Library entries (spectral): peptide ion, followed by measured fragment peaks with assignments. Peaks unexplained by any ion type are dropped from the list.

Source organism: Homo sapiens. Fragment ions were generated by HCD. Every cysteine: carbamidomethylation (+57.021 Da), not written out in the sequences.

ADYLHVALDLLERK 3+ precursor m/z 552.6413
159.076	28	a2
187.071	35	b2
209.140	23	int(HV-CO)
237.134	35	int(HV)
329.715	33	y5^2+
350.133	28	b3
432.256	64	y3
545.341	100	y4
597.354	84	y10^2+
600.279	29	b5
653.897	25	y11^2+
658.425	56	y5
699.346	46	b6
735.425	27	y12^2+
770.383	50	b7
773.449	71	y6
784.429	29	y13-NH3^2+
792.944	28	y13^2+
886.538	31	y7
957.572	84	y8
998.495	55	b9
1056.644	48	y9
P(correct): 99%

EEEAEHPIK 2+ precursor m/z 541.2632
110.072	27	immonium H
129.103	16	y1-H2O
130.087	20	y1-NH3
147.113	37	y1
183.150	19	int(PI-CO)
201.087	12	int(EA)
211.145	10	int(PI)
231.099	37	a2
235.120	14	int(HP)
241.083	65	b2-H2O
259.094	17	b2
260.198	11	y2
338.147	11	int(AEH)
347.698	9	y6^2+
357.251	100	y3
370.126	32	b3-H2O
403.216	23	y7-H2O^2+
441.162	12	b4-H2O
459.202	15	b8-H2O^2+
467.190	12	int(EAEH)
467.737	11	y8-H2O^2+
476.299	26	y4-H2O
494.310	36	y4
532.259	71	p-H2O^2+
623.353	24	y5
694.390	57	y6
707.264	29	b6-H2O
805.426	19	y7-H2O
823.433	60	y7
917.402	14	b8-H2O
P(correct): 99%